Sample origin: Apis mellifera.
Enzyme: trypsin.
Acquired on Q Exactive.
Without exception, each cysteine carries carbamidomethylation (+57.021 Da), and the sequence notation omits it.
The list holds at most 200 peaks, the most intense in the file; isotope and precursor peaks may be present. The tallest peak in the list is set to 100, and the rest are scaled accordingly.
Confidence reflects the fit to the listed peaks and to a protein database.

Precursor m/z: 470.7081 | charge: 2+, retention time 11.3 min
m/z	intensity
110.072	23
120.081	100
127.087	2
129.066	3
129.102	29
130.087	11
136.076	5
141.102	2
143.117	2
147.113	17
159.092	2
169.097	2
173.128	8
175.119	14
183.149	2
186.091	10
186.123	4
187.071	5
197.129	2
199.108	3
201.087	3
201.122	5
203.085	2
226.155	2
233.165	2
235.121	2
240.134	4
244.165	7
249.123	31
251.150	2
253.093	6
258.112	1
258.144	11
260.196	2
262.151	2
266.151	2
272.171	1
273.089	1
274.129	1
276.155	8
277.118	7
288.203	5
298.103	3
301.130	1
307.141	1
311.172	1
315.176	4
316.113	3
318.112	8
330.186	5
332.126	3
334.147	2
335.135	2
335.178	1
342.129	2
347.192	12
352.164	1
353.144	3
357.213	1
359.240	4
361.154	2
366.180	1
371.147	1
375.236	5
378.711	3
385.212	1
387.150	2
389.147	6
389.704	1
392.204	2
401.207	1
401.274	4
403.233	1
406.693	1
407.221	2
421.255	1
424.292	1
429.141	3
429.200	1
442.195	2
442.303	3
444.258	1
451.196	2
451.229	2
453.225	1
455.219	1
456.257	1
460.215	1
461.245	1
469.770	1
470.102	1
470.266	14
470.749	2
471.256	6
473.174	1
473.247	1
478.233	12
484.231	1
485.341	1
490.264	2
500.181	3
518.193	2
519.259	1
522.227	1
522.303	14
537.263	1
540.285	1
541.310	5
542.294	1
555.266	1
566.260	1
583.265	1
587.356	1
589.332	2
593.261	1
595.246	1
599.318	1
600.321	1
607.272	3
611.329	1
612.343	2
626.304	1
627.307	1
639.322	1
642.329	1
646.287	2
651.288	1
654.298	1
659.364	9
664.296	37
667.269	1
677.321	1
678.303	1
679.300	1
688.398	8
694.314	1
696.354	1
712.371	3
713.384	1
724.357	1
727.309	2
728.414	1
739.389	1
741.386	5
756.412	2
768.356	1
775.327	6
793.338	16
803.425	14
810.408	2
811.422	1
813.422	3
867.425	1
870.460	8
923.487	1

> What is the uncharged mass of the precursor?
It is 939.402 Da, since (m/z − 1.00728) × 2 gives that value.

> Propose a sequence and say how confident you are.
FEGEMAEK
Conf.: 99%
Other contenders: nothing close

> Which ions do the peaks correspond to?
m/z 147.113: y1
m/z 276.155: y2
m/z 347.192: y3
m/z 478.233: y4
m/z 607.272: y5
m/z 664.296: y6
m/z 793.338: y7
m/z 277.118: b2
m/z 129.102: y1-H2O
m/z 130.087: y1-NH3
m/z 258.144: y2-H2O
m/z 646.287: y6-H2O
m/z 775.327: y7-H2O
m/z 249.123: a2
m/z 187.071: internal-EG
m/z 201.087: internal-AE
m/z 203.085: internal-MA
m/z 298.103: internal-EGE-H2O
m/z 316.113: internal-EGE
m/z 318.112: internal-GEM
m/z 332.126: internal-EMA
m/z 389.147: internal-GEMA
m/z 120.081: imm F

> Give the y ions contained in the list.
y1, y2, y3, y4, y5, y6 and y7.